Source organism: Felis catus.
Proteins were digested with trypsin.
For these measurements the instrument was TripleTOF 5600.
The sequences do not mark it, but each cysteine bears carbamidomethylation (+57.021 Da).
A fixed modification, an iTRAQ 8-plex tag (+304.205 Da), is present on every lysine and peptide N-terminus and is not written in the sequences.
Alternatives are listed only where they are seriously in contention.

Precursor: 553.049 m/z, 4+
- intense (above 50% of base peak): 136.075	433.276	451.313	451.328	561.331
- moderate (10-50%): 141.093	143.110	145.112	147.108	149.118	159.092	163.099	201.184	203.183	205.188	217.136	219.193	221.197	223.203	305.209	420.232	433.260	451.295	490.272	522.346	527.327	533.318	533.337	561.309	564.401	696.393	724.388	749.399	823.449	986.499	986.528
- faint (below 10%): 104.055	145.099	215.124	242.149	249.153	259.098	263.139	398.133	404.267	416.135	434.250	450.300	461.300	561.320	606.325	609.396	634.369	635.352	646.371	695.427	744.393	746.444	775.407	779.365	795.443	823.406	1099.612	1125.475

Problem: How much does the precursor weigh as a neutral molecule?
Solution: Using (m/z − 1.00728) × 4, the mass is 2208.167 Da.

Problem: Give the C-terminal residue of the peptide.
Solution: K = lysine.

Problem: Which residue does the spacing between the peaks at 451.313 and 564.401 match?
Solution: A residue mass of 113.084, that of leucine or isoleucine (L/I), matches the observed gap of 113.088.

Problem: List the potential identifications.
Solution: QQYVYLQDGDMIK (prob. 99%)

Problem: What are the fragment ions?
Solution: [(451.313, "y1"), (564.401, "y2"), (434.250, "y5(2+)"), (433.276, "b1"), (561.331, "b2"), (724.388, "b3"), (823.449, "b4"), (986.528, "b5"), (1099.612, "b6"), (533.337, "a2"), (696.393, "a3"), (104.055, "M immonium"), (136.075, "Y immonium")]

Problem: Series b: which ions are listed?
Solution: b1, b2, b3, b4, b5 and b6.